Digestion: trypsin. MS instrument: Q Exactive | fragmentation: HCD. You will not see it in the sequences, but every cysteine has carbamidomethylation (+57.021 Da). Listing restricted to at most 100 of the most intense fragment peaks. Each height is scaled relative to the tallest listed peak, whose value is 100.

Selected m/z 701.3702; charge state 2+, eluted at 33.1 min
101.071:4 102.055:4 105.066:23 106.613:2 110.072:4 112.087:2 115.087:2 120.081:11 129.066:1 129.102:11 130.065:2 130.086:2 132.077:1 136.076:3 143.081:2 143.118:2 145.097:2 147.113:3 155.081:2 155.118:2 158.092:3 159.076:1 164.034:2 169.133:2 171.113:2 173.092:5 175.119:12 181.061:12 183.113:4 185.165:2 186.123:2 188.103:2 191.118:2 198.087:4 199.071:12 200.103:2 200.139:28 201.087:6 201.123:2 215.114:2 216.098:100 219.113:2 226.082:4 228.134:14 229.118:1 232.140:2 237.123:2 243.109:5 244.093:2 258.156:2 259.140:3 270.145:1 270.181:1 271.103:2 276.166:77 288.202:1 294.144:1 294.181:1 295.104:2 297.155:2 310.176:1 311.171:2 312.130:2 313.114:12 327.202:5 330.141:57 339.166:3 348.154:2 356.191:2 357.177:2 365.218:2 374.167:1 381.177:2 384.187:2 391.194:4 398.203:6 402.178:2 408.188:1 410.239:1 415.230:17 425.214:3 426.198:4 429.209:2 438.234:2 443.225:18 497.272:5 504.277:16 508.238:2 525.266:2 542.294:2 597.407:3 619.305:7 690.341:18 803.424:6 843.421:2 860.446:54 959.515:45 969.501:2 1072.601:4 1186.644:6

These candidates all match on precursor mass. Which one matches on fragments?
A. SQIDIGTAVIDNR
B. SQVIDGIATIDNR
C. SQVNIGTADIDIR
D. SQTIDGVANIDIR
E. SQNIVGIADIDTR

E, SQNIVGIADIDTR.

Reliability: very strong
Ions assigned: y1 = 175.119, y2 = 276.166, y3 = 391.194, y4 = 504.277, y5 = 619.305, y6 = 690.341, y7 = 803.424, y8 = 860.446, y9 = 959.515, y10 = 1072.601, y11 = 1186.644, b2 = 216.098, b3 = 330.141, b4 = 443.225, b5 = 542.294, y1-NH3 = 158.092, y2-H2O = 258.156, y2-NH3 = 259.140, y3-NH3 = 374.167, y8-NH3 = 843.421, b2-H2O = 198.087, b2-NH3 = 199.071, b3-H2O = 312.130, b3-NH3 = 313.114, b4-H2O = 425.214, b4-NH3 = 426.198, b5-NH3 = 525.266, a2 = 188.103, a4 = 415.230, internal GI-CO = 143.118, internal GI = 171.113, internal NI-CO = 200.139, internal DI-CO = 201.123, internal QN-CO = 215.114, internal NI = 228.134, internal DI = 229.118, internal QN = 243.109, internal IVG = 270.181, internal NIV = 327.202, internal QNI = 356.191, internal GIAD = 357.177, imm Q = 101.071, imm R-NH3 = 112.087